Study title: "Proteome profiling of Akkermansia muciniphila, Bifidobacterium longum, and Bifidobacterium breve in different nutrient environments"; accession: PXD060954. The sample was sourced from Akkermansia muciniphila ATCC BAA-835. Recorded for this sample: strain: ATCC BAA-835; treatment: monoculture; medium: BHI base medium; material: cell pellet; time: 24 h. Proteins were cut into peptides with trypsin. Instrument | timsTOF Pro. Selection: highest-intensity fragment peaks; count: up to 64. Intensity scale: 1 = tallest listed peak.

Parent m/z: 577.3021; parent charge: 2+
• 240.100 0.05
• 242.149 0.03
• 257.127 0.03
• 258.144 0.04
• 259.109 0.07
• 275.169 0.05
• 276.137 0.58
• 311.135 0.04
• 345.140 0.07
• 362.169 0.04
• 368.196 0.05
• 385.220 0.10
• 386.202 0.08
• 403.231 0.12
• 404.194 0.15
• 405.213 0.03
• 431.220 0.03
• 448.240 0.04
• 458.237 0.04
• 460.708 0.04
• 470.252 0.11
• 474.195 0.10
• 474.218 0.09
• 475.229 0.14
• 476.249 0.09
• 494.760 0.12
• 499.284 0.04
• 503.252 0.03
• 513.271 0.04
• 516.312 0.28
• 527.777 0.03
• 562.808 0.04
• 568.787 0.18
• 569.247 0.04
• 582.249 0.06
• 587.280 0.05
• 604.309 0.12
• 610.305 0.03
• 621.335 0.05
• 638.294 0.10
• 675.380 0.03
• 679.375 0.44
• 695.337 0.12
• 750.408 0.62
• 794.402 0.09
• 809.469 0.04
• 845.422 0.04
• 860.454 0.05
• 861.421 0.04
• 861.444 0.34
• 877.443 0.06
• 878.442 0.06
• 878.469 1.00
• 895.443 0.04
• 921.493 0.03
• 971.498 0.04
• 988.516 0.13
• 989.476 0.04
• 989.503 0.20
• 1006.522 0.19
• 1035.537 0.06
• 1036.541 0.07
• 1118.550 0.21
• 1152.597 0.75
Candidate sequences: {"FQQAYLQQK": "near certain, 99%"}
Mass error: -2.7 ppm
Intensity explained: 61%
Cleavages seen: 7 of 8
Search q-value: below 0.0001
Protein match: Chromosome partition protein Smc (Amuc_0706, B2UQ08)
Location: 73-81
Taxon: Akkermansia muciniphila
Observed mass: 1152.590 Da
Order not shown by the fragments: Q8-K9
Fragment ions: 242.15 -> int(LQ), 258.14 -> y2-NH3, 259.11 -> b2-NH3, 275.17 -> y2, 276.14 -> b2, 385.22 -> y3-H2O, 386.20 -> y3-NH3, 403.23 -> y3, 404.19 -> b3, 405.21 -> int(YLQ), 431.22 -> y7-NH3^2, 475.23 -> b4, 476.25 -> int(QAYL), 499.28 -> y4-NH3, 516.31 -> y4, 568.79 -> p-NH3^2, 638.29 -> b5, 679.38 -> y5, 750.41 -> y6, 861.42 -> b7-H2O, 861.44 -> y7-NH3, 878.47 -> y7, 989.48 -> b8-H2O, 989.50 -> y8-NH3, 1006.52 -> y8